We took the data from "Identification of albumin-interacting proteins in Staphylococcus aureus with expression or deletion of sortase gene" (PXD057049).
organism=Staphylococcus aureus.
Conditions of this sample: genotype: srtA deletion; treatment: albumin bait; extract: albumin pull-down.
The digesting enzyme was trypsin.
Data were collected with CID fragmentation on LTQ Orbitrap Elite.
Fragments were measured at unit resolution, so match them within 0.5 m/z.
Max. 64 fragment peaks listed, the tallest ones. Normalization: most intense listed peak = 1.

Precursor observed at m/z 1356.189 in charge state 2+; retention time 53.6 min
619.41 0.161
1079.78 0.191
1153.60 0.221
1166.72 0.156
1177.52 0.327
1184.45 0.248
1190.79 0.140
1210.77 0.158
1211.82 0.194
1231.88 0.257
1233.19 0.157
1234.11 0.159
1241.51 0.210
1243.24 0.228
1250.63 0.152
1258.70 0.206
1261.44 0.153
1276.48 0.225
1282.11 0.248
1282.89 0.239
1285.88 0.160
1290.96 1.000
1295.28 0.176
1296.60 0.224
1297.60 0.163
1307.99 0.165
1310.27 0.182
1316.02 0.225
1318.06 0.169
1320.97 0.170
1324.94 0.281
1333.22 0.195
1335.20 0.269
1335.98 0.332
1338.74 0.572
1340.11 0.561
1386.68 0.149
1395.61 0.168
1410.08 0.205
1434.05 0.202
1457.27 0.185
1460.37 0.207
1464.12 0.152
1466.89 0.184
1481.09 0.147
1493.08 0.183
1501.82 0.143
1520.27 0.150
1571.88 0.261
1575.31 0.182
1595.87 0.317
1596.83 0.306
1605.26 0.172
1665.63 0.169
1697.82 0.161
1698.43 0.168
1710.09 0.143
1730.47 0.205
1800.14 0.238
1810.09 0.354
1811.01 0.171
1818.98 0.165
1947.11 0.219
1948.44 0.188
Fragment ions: y10 = 1153.60, y11 +G = 1210.77, y12 +Q = 1338.74, y13 +A = 1410.08, y14 +A = 1481.09, y15 +D = 1595.87, y17 +TI = 1810.09, b11 = 1231.88, b14 +AAQ = 1501.82, b17 +GKI = 1800.14, b18 +F = 1947.11, b24++ = 1290.96, y6-NH3 = 619.41, y15 13C = 1596.83, y17 13C = 1811.01
Peptide call: NISNNM[Oxidation]LVTIDAAQGKIFEGYANVL
How sure: confident, 99%
Other possibilities: nothing close
Mods: oxidation on M6
Elemental formula: C119H191N31O39S
Monoisotopic mass: 2710.3636 Da
Explained intensity: 31%
Bond coverage: 10 of 24
Stretches of unproven order: N1-V8, T9-I10, K16-I17, E19-V24